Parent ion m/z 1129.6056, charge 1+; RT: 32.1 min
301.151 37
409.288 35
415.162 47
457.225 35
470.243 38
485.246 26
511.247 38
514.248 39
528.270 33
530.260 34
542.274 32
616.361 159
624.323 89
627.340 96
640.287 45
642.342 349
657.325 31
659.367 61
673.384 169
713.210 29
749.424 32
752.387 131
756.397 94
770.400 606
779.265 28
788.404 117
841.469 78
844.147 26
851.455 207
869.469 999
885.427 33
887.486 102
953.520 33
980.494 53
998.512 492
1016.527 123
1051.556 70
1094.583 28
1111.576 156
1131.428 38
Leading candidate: IEVDGKQVEL (99%)
Monoisotopic mass: 1128.6027 Da
Explained intensity: 78%
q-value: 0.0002
Observed mass: 1128.598 Da
Identified fragments:
301.151 → internal DGK
457.225 → b4
514.248 → b5
616.361 → y5
624.323 → b6-H2O
642.342 → b6
673.384 → y6
752.387 → b7-H2O
770.400 → b7
788.404 → y7
841.469 → a8
851.455 → b8-H2O
869.469 → b8
887.486 → y8
980.494 → b9-H2O
998.512 → b9
1016.527 → y9

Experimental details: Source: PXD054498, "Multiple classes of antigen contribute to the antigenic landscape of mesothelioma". In terms of species, the sample is from Homo sapiens. Experimental condition: material: pleural effusion cells; clinical group: epithelioid malignant pleural mesothelioma; extract: HLA class I peptides (W6/32 immunoprecipitation). Digestion protocol: none (no protease). Source instrument: Bruker Daltonics timsTOF series.